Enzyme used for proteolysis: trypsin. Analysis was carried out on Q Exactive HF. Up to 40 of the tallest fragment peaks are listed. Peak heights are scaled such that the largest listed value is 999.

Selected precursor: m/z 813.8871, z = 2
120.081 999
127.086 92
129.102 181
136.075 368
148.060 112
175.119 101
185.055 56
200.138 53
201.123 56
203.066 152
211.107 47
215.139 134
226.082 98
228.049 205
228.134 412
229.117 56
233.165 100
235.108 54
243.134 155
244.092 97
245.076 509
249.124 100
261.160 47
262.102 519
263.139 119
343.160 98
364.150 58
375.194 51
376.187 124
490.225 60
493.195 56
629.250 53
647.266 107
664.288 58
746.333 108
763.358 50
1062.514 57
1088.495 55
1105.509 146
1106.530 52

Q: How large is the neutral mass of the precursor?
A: Mass (neutral) 1625.760 Da, computed as (m/z − 1.00728) × 2.

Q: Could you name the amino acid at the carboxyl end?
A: E, glutamate.

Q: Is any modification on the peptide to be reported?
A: Yes - carbamylation on K5.

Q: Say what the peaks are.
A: 148.060 y1 | 262.102 y2 | 375.194 y3 | 249.124 b2 | 364.150 b3 | 493.195 b4 | 664.288 b5 | 763.358 b6 | 1105.509 b9 | 244.092 y2-H2O | 245.076 y2-NH3 | 647.266 b5-NH3 | 746.333 b6-NH3 | 1088.495 b9-NH3 | 200.138 NL-CO internal | 201.123 LD-CO internal | 228.134 NL internal | 229.117 LD internal | 233.165 FL-CO internal | 261.160 FL internal | 343.160 NLD internal | 376.187 LDF internal | 120.081 imm F

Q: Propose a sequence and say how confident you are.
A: FTDEK[+43.0058]VNLDFLNE - 0.90